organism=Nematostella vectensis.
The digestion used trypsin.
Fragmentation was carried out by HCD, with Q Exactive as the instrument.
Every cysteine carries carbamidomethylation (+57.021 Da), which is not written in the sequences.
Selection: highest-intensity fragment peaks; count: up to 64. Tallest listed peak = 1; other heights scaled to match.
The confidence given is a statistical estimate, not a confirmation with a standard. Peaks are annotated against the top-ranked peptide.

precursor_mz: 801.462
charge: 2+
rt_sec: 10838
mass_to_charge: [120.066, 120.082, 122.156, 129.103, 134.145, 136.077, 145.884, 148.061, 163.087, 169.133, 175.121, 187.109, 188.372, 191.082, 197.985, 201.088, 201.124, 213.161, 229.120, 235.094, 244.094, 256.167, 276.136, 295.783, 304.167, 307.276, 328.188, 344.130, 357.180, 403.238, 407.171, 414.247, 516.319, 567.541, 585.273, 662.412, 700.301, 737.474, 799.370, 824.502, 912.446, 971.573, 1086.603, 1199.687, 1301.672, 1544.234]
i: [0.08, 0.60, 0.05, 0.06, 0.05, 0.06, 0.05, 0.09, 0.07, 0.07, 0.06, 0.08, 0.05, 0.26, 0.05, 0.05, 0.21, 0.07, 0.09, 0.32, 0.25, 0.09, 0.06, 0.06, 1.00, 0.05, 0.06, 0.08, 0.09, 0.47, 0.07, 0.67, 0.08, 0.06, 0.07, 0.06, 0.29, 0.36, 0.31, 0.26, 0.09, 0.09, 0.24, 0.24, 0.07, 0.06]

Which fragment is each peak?
immonium F (120.082), a1 (163.087), y1 (175.121), b1 (191.082), int(LD-28) (201.124), int(LV) (213.161), int(LD) (229.120), b2 (304.167), int(VLD) (328.188), b3 (403.238), y4 (414.247), b4 (516.319), y7 (737.474), y8 (824.502), y9 (971.573), y10 (1086.603), y11 (1199.687)

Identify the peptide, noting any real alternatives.
(+43.01)-FLVLDFSPLIPAAR [90%]

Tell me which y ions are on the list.
y1, y4, y7, y8, y9, y10 and y11.

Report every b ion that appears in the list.
b1, b2, b3 and b4.

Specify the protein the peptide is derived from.
15-oxoprostaglandin 13-reductase (NEMVEDRAFT_v1g165928, A7S3A7), residues 292 to 305.